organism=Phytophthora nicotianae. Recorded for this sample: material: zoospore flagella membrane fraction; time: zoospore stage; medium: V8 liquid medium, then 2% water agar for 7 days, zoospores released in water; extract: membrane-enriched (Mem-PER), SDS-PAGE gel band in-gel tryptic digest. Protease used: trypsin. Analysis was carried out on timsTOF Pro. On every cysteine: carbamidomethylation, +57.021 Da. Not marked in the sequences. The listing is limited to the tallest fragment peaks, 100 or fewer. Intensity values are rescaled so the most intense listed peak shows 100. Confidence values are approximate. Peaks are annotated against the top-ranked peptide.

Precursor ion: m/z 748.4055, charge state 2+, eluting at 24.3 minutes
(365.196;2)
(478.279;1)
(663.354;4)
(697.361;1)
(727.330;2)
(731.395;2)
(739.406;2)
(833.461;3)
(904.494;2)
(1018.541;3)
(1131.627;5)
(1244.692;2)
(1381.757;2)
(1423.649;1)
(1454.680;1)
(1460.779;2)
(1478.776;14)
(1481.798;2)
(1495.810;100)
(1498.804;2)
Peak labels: 904.494 (y9), 1018.541 (y10 +N), 1131.627 (y11 +L), 1244.692 (y12 +L), 1381.757 (y13 +H), 365.196 (b3 +NHL), 478.279 (b4 +L), 663.354 (b6 +NA), 833.461 (b8 +GI), 739.406 (parent-H2O^2), 1495.810 (parent)
Interpretation: NHLLNAGICALATK
Confidence: 99%
Mods: only the fixed ones | Calculated monoisotopic mass: 1494.7977 Da | Precursor error: -0.8 ppm | Cleavages seen: 7 of 13 | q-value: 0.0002 | Order not fixed by the main ion series: G7-I8, C9-K14